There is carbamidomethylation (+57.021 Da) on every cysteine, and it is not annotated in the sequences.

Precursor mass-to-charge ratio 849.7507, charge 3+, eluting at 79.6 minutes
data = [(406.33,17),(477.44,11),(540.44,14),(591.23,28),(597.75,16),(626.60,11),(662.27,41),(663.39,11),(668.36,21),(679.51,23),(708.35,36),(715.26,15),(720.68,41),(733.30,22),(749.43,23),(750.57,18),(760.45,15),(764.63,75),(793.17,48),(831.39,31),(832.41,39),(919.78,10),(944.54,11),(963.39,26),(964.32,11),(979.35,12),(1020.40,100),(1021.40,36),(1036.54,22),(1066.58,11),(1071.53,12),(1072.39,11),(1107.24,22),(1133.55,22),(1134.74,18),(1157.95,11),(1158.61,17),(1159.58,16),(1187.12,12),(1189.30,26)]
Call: VAPERPVGLFQGYLGDDAANAACR, 0.99
PTMs: only the fixed ones; Precursor error: -1.3 ppm; Matched intensity: 68%; Bond coverage: 14 of 23; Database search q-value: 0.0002; Protein's organism: Myxococcus xanthus
Assignments:
  591.23 y5+
  597.75 b11++
  626.60 b12++
  662.27 y6+
  663.39 y6+ 13C
  668.36 y13-H2O++
  708.35 b13++
  715.26 y7-H2O+
  733.30 y7+
  749.43 b7+
  764.63 b14++
  793.17 b15++ or y22+++
  963.39 y9+
  964.32 y9+ 13C
  979.35 b19++
  1020.40 y10+
  1021.40 y10+ 13C
  1066.58 b10+
  1071.53 b21++
  1107.24 b22++
  1133.55 y11+
  1134.74 y11+ 13C
  1187.12 b23++
  1189.30 y22++

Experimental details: Source organism: Myxococcus xanthus DK 1622. Recorded for this sample: strain: DK1622; material: colony cells from interaction zone; medium: CTT agar (1.5%); pairing: wild type with wild type (non-boundary); genotype: wild type. Peptides were generated by digestion with trypsin. The mass spectrometer used was LTQ Orbitrap Velos, with CID as the fragmentation method. Fragment m/z values are accurate only to about 0.5.